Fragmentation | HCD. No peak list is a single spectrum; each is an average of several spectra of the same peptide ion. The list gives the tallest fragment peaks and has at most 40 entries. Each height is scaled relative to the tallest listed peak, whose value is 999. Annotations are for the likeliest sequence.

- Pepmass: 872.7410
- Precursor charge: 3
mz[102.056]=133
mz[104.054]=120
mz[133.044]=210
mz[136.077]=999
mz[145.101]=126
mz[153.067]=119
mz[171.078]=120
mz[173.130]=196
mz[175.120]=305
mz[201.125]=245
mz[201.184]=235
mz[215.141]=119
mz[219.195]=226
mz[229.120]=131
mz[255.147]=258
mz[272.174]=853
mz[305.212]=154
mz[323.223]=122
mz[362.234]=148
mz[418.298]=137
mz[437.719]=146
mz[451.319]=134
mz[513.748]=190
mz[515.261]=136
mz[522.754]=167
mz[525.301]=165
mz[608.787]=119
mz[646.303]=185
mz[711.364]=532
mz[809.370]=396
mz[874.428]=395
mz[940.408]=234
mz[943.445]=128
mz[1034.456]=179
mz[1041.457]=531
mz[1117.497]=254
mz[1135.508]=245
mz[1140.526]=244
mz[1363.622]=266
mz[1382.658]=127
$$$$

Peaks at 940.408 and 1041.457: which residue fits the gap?
The spacing of 101.049 matches threonine (T), whose residue mass is 101.048.

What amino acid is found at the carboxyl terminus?
R, arginine.

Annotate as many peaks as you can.
- y1+ +R, 175.12
- y2+ +P, 272.17
- y4+ +NE, 515.26
- y5+ +M, 646.30
- y6+ +Y, 809.37
- y7+ +M, 940.41
- y8+ +T, 1041.46
- y9+ +V, 1140.53
- y11+ +EL, 1382.66
- b1+ +[+304.2054]-G, 362.23
- b2+ +Y, 525.30
- b4+ +EG, 711.36
- b5+ +Y, 874.43
- b6+ +C[+57.0215], 1034.46
- b7+ +T, 1135.51
- b9+ +VE, 1363.62
- y2-NH3+, 255.15
- b7-H2O+, 1117.50
- int. TV-CO, 173.13
- int. TV, 201.13
- int. VE, 229.12
- imm E, 102.06
- imm M, 104.05
- imm C(cam), 133.04
- imm Y, 136.08
- cleaved tag, 305.21

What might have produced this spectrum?
* [+304.2054]-GYEGYC[+57.0215]TVELVTMYMNEPR | 0.99

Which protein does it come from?
Fructoselysine 3-epimerase (frlC, P45541), residues 239 to 257.

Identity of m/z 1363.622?
The peak at m/z 1363.622 is assigned to b9+, which represents the first 9 residues (GYEGYCTVE), charge 1+.

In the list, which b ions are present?
b1, b2, b4, b5, b6, b7 and b9.

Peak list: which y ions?
y1, y2, y4, y5, y6, y7, y8, y9 and y11.